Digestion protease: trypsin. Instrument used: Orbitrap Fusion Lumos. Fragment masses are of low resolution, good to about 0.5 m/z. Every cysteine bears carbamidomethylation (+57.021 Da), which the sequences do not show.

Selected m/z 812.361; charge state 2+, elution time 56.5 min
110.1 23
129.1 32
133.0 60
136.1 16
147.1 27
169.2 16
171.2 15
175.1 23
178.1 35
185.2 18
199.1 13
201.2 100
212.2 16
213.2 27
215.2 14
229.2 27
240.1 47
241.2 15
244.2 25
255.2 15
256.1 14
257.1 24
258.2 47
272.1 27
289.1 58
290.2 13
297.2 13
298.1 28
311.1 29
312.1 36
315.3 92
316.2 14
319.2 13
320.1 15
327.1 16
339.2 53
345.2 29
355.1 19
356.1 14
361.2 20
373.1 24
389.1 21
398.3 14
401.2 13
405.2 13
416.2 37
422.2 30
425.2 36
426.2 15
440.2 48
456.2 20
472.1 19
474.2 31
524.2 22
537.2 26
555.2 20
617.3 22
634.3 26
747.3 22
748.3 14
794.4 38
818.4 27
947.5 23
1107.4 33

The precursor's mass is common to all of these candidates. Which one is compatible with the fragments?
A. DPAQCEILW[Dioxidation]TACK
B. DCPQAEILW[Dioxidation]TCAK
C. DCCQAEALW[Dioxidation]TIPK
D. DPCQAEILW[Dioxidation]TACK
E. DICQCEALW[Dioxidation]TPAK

The answer is DICQCEALW[Dioxidation]TPAK, option E. Tally of matched b and y ions: 3 for A, 3 for B, 2 for C, 4 for D and 11 for E.

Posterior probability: 90%
Assigned peaks: y1 (147.1); y3 (315.3); y4 (416.2); y5 (634.3); y6 (747.3); y7 (818.4); y8 (947.5); y8^2 (474.2); y9 (1107.4); b2 (229.2); b3 (389.1); y1-H2O (129.1); y3-H2O (297.2); y5-NH3 (617.3); a2 (201.2); a3 (361.2)